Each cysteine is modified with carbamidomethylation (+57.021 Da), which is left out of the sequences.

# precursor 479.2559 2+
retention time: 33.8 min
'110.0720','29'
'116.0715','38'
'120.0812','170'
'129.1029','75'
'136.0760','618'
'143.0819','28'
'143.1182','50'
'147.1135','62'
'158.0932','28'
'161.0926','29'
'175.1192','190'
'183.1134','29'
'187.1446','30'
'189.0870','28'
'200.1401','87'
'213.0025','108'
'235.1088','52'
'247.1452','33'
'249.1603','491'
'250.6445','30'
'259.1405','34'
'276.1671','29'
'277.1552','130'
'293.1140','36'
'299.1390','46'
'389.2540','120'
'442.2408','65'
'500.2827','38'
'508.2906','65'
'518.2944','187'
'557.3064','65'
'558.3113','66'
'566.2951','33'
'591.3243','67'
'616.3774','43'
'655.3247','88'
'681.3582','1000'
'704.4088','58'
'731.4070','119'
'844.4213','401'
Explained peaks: 136.0760: imm(Y) | 158.0932: y1-NH3 | 175.1192: y1 | 249.1603: a2 | 250.6445: y4-H2O^2 | 276.1671: y2 | 277.1552: b2 | 293.1140: internal YE | 389.2540: y3 | 500.2827: y4-H2O | 518.2944: y4 | 681.3582: y5 | 844.4213: y6
Leading candidate: IYYELTR [99%]
Molecular formula: C45H68N10O13
Error: +0.5 ppm
Explained intensity: 67%
Protein: 2-oxoglutarate dehydrogenase complex component E1 (ogdha, A0A8M2BJT5)
Protein's organism: Danio rerio
Precursor neutral mass: 956.497 Da
Order not shown by the fragments: none

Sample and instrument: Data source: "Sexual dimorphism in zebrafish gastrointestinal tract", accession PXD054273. The sample was obtained from Danio rerio. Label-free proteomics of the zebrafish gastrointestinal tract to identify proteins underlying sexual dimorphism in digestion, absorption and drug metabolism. Proteins were subjected to digestion with trypsin. Tandem mass spectra were obtained on Q Exactive HF by means of HCD fragmentation.